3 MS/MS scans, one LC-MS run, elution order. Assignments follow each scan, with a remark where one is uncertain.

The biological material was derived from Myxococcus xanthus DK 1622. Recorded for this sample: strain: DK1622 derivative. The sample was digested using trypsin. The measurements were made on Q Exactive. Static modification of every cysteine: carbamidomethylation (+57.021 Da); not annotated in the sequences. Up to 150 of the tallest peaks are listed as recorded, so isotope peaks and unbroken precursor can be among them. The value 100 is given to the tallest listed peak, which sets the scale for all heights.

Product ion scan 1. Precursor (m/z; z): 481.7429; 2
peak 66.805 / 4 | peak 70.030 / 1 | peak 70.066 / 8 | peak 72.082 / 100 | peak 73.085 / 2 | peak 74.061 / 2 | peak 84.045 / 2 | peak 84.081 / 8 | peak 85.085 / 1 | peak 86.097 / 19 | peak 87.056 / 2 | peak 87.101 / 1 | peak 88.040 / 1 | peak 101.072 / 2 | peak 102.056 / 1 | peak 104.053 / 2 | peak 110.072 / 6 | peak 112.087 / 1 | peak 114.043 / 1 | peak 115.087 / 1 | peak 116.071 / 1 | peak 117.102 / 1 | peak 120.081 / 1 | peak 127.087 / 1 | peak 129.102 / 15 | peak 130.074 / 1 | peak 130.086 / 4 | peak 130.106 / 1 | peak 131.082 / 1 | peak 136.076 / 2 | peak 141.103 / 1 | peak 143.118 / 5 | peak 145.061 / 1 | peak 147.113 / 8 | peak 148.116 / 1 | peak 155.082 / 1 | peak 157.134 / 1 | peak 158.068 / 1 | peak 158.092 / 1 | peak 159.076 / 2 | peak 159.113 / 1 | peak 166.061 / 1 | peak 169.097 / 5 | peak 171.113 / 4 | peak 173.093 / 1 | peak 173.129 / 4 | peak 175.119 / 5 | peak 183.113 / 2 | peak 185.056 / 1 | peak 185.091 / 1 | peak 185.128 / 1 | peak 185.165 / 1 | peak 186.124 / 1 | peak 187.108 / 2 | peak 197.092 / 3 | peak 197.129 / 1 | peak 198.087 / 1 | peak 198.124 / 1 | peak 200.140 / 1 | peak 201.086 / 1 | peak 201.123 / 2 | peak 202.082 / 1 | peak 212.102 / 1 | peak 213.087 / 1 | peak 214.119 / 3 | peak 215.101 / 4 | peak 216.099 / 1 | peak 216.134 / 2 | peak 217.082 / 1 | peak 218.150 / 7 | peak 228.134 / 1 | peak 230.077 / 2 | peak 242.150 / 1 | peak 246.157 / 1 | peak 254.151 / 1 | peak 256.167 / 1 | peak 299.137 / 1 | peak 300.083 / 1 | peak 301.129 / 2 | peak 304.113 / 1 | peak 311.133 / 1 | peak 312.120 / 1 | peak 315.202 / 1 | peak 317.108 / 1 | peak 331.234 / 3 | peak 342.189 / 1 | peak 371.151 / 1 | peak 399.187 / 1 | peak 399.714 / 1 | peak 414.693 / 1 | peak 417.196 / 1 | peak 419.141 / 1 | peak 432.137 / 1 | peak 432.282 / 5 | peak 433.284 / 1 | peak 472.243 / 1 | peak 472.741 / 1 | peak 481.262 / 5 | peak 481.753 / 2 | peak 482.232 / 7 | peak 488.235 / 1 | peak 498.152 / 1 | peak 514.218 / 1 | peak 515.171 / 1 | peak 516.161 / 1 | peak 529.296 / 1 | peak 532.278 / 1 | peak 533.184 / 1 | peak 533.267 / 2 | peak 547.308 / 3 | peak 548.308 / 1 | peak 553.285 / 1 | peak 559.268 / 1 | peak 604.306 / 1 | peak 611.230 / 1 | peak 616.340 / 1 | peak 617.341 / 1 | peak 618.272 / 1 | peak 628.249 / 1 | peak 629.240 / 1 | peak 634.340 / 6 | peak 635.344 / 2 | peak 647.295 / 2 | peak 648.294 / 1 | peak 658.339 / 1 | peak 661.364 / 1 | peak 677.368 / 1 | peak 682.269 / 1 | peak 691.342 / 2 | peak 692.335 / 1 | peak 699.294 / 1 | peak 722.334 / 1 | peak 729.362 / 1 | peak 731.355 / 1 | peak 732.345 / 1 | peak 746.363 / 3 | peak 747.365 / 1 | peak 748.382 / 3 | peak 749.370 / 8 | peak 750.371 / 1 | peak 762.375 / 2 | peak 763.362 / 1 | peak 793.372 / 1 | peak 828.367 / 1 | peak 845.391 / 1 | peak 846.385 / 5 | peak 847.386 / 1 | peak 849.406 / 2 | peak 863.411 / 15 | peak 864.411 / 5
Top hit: VNN(deam)SDTLAK 75% / VN(deam)NSDTLAK 20%
The site of the modification is ambiguous.
Measured neutral mass: 961.471 Da
Peak identities under the best match:
* 72.082 = imm V
* 73.085 = imm V M+1
* 74.061 = imm T
* 84.081 = imm K-NH3
* 85.085 = imm K-NH3 M+1
* 86.097 = imm L/I
* 87.056 = imm N
* 87.101 = imm L/I M+1
* 88.040 = imm D
* 129.102 = y_1-H2O
* 130.086 = y_1-NH3
* 130.106 = y_1-H2O M+1
* 147.113 = y_1
* 148.116 = y_1 M+1
* 157.134 = int LA-CO
* 185.128 = int LA
* 186.124 = a_2
* 197.092 = b_2-NH3
* 200.140 = y_2-H2O
* 201.123 = y_2-NH3
* 202.082 = int NN(deam)-CO
* 214.119 = b_2
* 217.082 = int DT
* 218.150 = y_2
* 230.077 = int NN(deam)
* 304.113 = int SDT
* 311.133 = b_3-H2O
* 312.120 = b_3-NH3
* 317.108 = int NN(deam)S
* 331.234 = y_3
* 417.196 = int SDTL
* 419.141 = int N(deam)SDT
* 432.137 = int NN(deam)SD
* 432.282 = y_4
* 433.284 = y_4 M+1
* 529.296 = y_5-H2O
* 547.308 = y_5
* 548.308 = y_5 M+1
* 634.340 = y_6
* 635.344 = y_6 M+1
* 731.355 = y_7-H2O
* 732.345 = y_7-NH3
* 749.370 = y_7
* 750.371 = y_7 M+1
* 846.385 = y_8-NH3
* 847.386 = y_8-NH3 M+1
* 863.411 = y_8
* 864.411 = y_8 M+1

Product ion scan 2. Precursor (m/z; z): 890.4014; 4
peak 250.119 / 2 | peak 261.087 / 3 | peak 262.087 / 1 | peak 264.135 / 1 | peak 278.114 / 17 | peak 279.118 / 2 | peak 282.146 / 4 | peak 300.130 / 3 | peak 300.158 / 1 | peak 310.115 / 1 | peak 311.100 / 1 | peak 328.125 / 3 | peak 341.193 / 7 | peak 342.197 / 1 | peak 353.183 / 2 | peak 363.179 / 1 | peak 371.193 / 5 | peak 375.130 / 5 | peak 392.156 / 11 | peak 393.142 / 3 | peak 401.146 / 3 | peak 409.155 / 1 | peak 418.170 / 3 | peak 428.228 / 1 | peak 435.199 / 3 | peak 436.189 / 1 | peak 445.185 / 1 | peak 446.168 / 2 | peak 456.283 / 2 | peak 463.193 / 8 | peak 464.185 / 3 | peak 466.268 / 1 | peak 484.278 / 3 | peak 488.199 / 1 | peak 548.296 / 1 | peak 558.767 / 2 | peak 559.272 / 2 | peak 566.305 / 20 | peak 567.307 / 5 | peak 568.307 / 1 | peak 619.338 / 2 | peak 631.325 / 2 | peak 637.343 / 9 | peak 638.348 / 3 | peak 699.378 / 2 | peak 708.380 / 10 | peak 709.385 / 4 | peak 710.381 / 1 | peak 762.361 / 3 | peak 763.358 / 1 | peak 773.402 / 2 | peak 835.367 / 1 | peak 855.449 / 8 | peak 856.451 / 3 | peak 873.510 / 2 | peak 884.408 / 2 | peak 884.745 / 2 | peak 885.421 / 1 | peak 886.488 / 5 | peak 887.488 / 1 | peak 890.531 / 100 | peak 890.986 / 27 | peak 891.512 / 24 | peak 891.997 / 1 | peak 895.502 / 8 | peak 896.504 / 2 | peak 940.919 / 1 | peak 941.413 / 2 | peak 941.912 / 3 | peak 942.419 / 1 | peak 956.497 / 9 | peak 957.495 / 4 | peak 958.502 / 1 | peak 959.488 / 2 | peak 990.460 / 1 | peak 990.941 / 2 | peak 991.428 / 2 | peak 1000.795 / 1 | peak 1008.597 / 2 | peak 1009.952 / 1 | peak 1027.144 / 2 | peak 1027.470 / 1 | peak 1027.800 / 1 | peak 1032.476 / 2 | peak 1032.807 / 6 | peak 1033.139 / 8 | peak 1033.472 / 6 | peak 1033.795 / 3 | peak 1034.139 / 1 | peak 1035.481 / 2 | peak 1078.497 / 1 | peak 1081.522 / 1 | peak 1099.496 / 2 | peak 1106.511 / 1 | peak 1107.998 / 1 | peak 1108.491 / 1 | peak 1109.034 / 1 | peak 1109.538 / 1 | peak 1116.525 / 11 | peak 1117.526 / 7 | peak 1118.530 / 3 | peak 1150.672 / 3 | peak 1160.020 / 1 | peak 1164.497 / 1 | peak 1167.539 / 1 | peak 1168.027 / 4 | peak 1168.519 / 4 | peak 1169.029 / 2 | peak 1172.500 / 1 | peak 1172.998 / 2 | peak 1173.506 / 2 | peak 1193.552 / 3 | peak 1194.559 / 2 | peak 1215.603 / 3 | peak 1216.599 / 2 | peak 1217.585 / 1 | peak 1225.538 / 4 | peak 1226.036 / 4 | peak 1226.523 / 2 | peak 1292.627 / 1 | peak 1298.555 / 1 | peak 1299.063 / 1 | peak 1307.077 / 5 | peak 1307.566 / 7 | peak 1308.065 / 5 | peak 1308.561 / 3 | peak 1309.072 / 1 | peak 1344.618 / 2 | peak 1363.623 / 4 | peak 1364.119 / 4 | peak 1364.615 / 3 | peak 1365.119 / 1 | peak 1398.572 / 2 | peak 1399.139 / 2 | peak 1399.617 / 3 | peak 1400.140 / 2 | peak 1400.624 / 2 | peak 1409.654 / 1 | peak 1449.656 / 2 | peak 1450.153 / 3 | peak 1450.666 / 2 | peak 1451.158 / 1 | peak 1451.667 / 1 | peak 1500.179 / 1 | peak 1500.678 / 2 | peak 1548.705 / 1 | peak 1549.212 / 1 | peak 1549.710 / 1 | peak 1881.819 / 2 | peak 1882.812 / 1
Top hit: YNNAPTTALYDCRPYAGGN(deam)NEVCTFAAPQHGK 50% / YNNAPTTALYDCRPYAGGNN(deam)EVCTFAAPQHGK 45%
The site of the modification is ambiguous.
Measured neutral mass: 3557.576 Da
Peak identities under the best match:
* 250.119 = a_2
* 261.087 = b_2-NH3
* 262.087 = int CT
* 278.114 = b_2
* 279.118 = b_2 M+1
* 282.146 = int PTT-H2O
* 300.130 = int NNA
* 300.158 = int PTT
* 341.193 = y_3
* 342.197 = y_3 M+1
* 363.179 = int PQH
* 371.193 = int APTT
* 375.130 = b_3-NH3
* 392.156 = b_3
* 409.155 = int CTF
* 428.228 = y_8++
* 435.199 = a_4
* 445.185 = b_4-H2O
* 446.168 = b_4-NH3
* 463.193 = b_4
* 484.278 = int PTTAL
* 558.767 = y_10++
* 559.272 = y_10++ M+1
* 566.305 = y_5
* 567.307 = y_5 M+1
* 568.307 = y_5 M+2
* 637.343 = y_6
* 638.348 = y_6 M+1
* 708.380 = y_7
* 709.385 = y_7 M+1
* 835.367 = y_16-H2O++
* 855.449 = y_8
* 856.451 = y_8 M+1
* 956.497 = y_9
* 957.495 = y_9 M+1
* 958.502 = y_9 M+2
* 1009.952 = y_19++
* 1032.807 = y_28+++
* 1033.139 = y_28+++ M+1
* 1033.472 = y_28+++ M+2
* 1099.496 = y_10-NH3
* 1107.998 = b_20++
* 1108.491 = b_20++ M+1
* 1116.525 = y_10
* 1117.526 = y_10 M+1
* 1118.530 = y_10 M+2
* 1168.027 = y_21++
* 1168.519 = y_21++ M+1
* 1169.029 = y_21++ M+2
* 1172.500 = b_21++
* 1172.998 = b_21++ M+1
* 1173.506 = b_21++ M+2
* 1215.603 = y_11
* 1216.599 = y_11 M+1
* 1225.538 = y_22++
* 1226.036 = y_22++ M+1
* 1298.555 = y_23-NH3++
* 1299.063 = y_23-NH3++ M+1
* 1307.077 = y_23++
* 1363.623 = y_24++
* 1364.119 = y_24++ M+1
* 1364.615 = y_24++ M+2
* 1365.119 = y_24++ M+3
* 1399.139 = y_25++
* 1449.656 = y_26++
* 1450.153 = y_26++ M+1
* 1450.666 = y_26++ M+2
* 1451.158 = y_26++ M+3
* 1500.179 = y_27++
* 1500.678 = y_27++ M+1
* 1548.705 = y_28++
* 1549.212 = y_28++ M+1
* 1549.710 = y_28++ M+2

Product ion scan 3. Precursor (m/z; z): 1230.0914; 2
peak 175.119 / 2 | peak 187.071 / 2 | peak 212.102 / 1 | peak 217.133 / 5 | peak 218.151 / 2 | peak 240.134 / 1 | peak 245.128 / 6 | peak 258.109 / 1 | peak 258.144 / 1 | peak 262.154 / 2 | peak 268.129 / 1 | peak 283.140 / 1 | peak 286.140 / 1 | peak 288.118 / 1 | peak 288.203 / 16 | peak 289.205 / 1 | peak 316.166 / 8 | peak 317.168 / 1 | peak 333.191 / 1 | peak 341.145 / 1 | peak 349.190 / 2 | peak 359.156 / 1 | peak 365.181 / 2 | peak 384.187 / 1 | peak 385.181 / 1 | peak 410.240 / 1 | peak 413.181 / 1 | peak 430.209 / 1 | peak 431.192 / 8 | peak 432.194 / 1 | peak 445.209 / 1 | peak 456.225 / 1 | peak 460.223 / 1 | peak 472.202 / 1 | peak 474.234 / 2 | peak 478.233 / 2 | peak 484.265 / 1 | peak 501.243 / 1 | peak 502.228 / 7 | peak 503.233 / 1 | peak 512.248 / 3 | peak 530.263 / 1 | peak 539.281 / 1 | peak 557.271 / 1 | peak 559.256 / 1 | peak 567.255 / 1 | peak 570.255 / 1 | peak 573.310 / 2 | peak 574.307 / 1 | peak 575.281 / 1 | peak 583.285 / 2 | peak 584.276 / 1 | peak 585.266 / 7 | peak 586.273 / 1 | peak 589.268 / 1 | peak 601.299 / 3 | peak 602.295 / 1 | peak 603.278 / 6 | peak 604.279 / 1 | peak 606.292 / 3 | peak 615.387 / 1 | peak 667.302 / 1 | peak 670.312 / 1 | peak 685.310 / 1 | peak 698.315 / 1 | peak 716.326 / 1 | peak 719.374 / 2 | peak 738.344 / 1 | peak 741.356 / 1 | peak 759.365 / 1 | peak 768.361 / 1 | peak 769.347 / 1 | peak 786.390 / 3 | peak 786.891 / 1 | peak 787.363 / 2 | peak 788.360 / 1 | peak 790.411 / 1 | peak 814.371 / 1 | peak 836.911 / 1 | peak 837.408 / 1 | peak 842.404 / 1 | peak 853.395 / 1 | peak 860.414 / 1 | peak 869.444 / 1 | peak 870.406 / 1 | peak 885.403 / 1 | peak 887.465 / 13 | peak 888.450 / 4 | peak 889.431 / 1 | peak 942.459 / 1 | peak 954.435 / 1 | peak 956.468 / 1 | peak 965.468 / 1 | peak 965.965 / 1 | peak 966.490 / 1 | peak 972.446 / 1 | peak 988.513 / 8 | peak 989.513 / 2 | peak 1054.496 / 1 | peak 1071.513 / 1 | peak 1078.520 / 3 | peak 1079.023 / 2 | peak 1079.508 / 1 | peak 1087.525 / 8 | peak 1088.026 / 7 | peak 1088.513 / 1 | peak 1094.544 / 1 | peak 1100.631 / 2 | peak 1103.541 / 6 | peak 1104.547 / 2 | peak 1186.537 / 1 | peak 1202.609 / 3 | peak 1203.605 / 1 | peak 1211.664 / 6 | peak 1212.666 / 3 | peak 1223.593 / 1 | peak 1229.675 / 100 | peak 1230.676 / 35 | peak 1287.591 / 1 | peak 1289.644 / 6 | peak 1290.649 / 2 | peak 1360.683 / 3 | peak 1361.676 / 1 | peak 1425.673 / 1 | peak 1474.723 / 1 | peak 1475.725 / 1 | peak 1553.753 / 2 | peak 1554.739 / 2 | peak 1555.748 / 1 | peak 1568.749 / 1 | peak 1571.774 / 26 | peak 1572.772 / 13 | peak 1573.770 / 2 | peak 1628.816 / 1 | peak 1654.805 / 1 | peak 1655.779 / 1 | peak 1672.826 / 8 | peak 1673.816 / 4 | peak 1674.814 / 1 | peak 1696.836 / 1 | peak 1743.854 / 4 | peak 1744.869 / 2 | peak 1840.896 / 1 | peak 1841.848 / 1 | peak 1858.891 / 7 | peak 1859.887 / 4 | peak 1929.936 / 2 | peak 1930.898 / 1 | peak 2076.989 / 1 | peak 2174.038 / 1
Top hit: EGVPFAN(deam)ATPNASVDTPALQEMAK 99%
Monoisotopic mass: 2458.1686 Da | Precursor error: -0.1 ppm | Matched intensity: 52% | Measured neutral mass: 2458.168 Da
Peak identities:
* 187.071 = b_2
* 212.102 = int PN
* 217.133 = int PF-CO
* 218.151 = y_2
* 245.128 = int PF
* 258.109 = int QE
* 258.144 = a_3
* 268.129 = b_3-H2O
* 283.140 = int PNA
* 286.140 = b_3
* 288.118 = int N(deam)AT
* 316.166 = int PFA
* 317.168 = int PFA M+1
* 349.190 = y_3
* 359.156 = int AN(deam)AT
* 365.181 = b_4-H2O
* 384.187 = int ATPN
* 410.240 = int PALQ
* 431.192 = int PFAN(deam)
* 432.194 = int PFAN(deam) M+1
* 460.223 = y_4-H2O
* 478.233 = y_4
* 502.228 = int PFAN(deam)A
* 503.233 = int PFAN(deam)A M+1
* 512.248 = b_5-H2O
* 530.263 = b_5
* 539.281 = int PALQE
* 583.285 = b_6-H2O
* 589.268 = y_5-NH3
* 601.299 = b_6
* 603.278 = int PFAN(deam)AT
* 604.279 = int PFAN(deam)AT M+1
* 606.292 = y_5
* 698.315 = b_7-H2O
* 716.326 = b_7
* 719.374 = y_6
* 759.365 = a_8
* 769.347 = b_8-H2O
* 786.390 = y_15++
* 786.891 = y_15++ M+1
* 787.363 = b_8
* 788.360 = b_8 M+1
* 790.411 = y_7
* 836.911 = y_16++
* 837.408 = y_16++ M+1
* 870.406 = b_9-H2O
* 887.465 = y_8
* 956.468 = y_19-H2O++
* 965.468 = y_19++
* 965.965 = y_19++ M+1
* 988.513 = y_9
* 989.513 = y_9 M+1
* 1078.520 = y_21-H2O++
* 1079.023 = y_21-H2O++ M+1
* 1087.525 = y_21++
* 1088.026 = y_21++ M+1
* 1103.541 = y_10
* 1104.547 = y_10 M+1
* 1202.609 = y_11
* 1203.605 = y_11 M+1
* 1289.644 = y_12
* 1290.649 = y_12 M+1
* 1360.683 = y_13
* 1361.676 = y_13 M+1
* 1474.723 = y_14
* 1475.725 = y_14 M+1
* 1553.753 = y_15-H2O
* 1571.774 = y_15
* 1572.772 = y_15 M+1
* 1573.770 = y_15 M+2
* 1654.805 = y_16-H2O
* 1672.826 = y_16
* 1673.816 = y_16 M+1
* 1674.814 = y_16 M+2
* 1743.854 = y_17
* 1744.869 = y_17 M+1
* 1841.848 = y_18-NH3
* 1858.891 = y_18
* 1859.887 = y_18 M+1
* 1929.936 = y_19
* 2076.989 = y_20
* 2174.038 = y_21